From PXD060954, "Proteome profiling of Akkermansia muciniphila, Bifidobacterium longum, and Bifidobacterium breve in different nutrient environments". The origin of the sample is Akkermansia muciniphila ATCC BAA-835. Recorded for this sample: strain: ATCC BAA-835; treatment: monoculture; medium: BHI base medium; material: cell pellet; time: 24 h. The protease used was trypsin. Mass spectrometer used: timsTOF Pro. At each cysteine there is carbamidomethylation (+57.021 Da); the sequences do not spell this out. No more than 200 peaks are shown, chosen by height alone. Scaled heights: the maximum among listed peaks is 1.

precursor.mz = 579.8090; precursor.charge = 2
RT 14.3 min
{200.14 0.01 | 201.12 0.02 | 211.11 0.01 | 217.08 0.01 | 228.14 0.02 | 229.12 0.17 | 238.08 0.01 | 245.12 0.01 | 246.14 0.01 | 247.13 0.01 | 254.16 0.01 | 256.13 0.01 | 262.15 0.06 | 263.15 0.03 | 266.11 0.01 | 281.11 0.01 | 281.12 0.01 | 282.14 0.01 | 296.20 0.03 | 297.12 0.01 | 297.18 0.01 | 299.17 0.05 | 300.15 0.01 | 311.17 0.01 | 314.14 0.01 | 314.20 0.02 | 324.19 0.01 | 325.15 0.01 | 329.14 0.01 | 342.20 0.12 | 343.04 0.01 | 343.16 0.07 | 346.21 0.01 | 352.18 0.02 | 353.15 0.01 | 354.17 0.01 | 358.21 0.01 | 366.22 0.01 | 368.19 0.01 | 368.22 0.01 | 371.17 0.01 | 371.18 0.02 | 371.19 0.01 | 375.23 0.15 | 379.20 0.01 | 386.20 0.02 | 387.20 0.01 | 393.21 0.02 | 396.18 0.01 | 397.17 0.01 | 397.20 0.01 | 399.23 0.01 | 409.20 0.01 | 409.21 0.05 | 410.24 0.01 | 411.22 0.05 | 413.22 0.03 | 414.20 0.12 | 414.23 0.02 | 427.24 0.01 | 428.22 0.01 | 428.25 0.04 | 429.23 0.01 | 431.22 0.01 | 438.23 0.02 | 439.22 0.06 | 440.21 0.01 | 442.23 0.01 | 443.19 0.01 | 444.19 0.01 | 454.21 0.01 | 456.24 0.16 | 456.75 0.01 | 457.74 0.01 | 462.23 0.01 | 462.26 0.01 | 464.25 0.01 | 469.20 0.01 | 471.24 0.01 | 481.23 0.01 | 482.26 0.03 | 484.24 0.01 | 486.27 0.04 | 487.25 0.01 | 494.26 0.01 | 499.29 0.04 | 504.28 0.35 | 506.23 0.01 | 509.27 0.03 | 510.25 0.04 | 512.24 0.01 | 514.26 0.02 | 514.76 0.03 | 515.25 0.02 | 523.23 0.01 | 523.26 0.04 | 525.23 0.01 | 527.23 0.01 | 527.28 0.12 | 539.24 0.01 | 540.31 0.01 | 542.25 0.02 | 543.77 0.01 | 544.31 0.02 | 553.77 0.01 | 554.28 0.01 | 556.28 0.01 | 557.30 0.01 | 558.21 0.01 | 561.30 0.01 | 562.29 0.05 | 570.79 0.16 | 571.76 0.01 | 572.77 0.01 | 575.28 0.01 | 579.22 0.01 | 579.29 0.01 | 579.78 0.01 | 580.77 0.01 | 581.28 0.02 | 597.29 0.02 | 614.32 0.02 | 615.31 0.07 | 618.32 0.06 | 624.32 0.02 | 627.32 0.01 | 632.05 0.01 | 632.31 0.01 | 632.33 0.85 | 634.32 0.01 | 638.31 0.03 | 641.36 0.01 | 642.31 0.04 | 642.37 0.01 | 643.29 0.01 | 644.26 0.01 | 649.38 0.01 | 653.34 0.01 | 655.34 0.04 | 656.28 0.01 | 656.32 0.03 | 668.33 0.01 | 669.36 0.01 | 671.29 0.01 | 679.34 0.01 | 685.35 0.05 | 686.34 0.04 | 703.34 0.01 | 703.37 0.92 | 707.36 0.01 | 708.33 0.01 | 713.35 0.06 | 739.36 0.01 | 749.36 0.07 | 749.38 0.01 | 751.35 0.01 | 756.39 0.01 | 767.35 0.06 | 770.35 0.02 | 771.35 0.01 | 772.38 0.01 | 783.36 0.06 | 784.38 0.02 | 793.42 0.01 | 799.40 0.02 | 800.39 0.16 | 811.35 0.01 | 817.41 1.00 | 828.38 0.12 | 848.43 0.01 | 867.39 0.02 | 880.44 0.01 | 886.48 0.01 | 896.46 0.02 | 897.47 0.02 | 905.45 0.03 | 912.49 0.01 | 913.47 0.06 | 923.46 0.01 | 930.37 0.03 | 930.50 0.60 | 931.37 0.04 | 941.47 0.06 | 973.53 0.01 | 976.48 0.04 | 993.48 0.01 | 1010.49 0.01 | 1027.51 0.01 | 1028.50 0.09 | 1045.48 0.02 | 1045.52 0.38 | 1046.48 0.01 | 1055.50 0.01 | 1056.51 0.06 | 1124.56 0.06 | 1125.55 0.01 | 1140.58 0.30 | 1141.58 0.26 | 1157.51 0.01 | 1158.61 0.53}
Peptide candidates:
1. IDLNAQELSR (prob. 99%)
Formula: C48H83N15O18
Error: -0.5 ppm
Cleavages seen: 8 of 9
From protein: Anion transporter (Amuc_0859, B2UQF7)
Precursor neutral mass: 1157.603 Da
Ions assigned:
201.12,a2
229.12,b2
245.12,y2-17
262.15,y2
299.17,internal LNA
314.14,internal NAQ
314.20,a3
324.19,b3-18
329.14,internal AQE
342.20,b3
343.16,internal DLN
371.19,internal QEL
375.23,y3
409.21,y7(2+)
414.20,internal DLNA
428.25,a4
438.23,b4-18
439.22,b4-17
442.23,internal AQEL
443.19,internal NAQE
444.19,internal NAQE isotope
456.24,b4
456.75,y8-18(2+)
486.27,y4-18
487.25,y4-17
499.29,a5
504.28,y4
509.27,b5-18
510.25,b5-17
514.26,y9-18(2+)
514.76,y9-17(2+)
515.25,y9-17(2+) isotope
523.26,y9(2+)
527.28,b5
570.79,parent-18(2+)
614.32,y5-18
615.31,y5-17
632.33,y5
638.31,b6-17
655.34,b6
703.37,y6
756.39,a7
767.35,b7-17
784.38,b7
799.40,y7-18
800.39,y7-17
817.41,y7
880.44,b8-17
897.47,b8
912.49,y8-18
913.47,y8-17
930.50,y8
1027.51,y9-18
1028.50,y9-17
1045.52,y9
1158.61,parent